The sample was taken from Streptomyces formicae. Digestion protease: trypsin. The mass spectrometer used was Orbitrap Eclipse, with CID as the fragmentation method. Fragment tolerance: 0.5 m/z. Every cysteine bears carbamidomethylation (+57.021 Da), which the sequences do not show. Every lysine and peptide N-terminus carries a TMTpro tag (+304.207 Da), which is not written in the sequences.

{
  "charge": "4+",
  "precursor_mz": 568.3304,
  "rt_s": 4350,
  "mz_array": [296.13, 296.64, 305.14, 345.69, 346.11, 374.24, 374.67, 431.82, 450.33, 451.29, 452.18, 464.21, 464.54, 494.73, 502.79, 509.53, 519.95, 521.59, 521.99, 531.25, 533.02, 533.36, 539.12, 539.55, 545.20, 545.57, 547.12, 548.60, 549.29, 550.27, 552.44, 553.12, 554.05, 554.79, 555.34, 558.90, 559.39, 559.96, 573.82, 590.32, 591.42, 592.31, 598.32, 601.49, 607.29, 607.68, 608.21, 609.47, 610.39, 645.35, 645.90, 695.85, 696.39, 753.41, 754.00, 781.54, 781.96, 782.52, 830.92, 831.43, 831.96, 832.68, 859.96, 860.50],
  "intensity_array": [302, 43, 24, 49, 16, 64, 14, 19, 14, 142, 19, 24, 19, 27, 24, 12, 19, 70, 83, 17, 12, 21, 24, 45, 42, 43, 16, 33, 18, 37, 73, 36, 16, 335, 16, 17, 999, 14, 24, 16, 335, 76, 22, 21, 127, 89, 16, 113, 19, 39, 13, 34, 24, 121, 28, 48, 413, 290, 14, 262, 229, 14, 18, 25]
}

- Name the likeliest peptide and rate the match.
  FERPLLASATDGVGTK (very high, 99%)

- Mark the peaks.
  451.29 -> y1, 552.44 -> y2, 609.47 -> y3, 607.29 -> y15+++, 753.41 -> b11++, 781.96 -> b12++, 831.43 -> b13++, 591.42 -> y3-H2O, 452.18 -> y1 M+1, 592.31 -> y3-H2O M+1, 610.39 -> y3 M+1

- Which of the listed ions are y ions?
  y1, y2, y3 and y15.

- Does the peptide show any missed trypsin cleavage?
  Missed cleavages: none.

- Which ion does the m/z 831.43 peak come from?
  It is b13++ at m/z 831.43: the first 13 residues (FERPLLASATDGV), charge 2+.